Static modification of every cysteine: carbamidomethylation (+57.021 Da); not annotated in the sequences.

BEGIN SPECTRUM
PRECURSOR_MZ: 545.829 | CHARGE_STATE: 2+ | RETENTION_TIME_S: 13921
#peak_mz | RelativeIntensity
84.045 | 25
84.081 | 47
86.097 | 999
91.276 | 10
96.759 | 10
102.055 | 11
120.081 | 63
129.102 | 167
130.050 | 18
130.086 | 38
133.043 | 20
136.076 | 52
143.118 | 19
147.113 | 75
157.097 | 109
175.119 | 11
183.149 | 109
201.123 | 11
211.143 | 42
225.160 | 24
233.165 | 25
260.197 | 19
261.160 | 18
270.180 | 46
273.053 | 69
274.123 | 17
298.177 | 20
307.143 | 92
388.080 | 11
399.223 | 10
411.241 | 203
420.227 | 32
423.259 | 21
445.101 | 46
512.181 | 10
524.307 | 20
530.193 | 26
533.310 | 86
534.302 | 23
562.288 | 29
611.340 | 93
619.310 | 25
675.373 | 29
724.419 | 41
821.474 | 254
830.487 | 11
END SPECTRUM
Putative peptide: GVIPLSTYLK (confidence 0.99)
PTMs: none | Calculated mass: 1089.6434 Da | Matched intensity: 78% | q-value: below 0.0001 | Order not fixed by the main ion series: G1-V2
Fragment annotation: 147.11: y1 | 260.20: y2 | 423.26: y3 | 524.31: y4 | 611.34: y5 | 724.42: y6 | 821.47: y7 | 411.24: y7 2+ | 157.10: b2 | 270.18: b3 | 130.09: y1-NH3 | 129.10: a2 | 183.15: int IP-CO | 201.12: int LS | 211.14: int IP | 298.18: int PLS | 399.22: int PLST | 562.29: int PLSTY | 675.37: int PLSTYL | 84.08: Imm-K-NH3 | 86.10: Imm-L/I | 136.08: Imm-Y

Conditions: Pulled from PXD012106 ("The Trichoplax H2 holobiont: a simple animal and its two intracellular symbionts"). The analysed material came from Trichoplax sp. H2. Conditions of this sample: material: whole animals. Protein digestion was performed with trypsin. The spectra come from Q Exactive, and fragmentation was by HCD.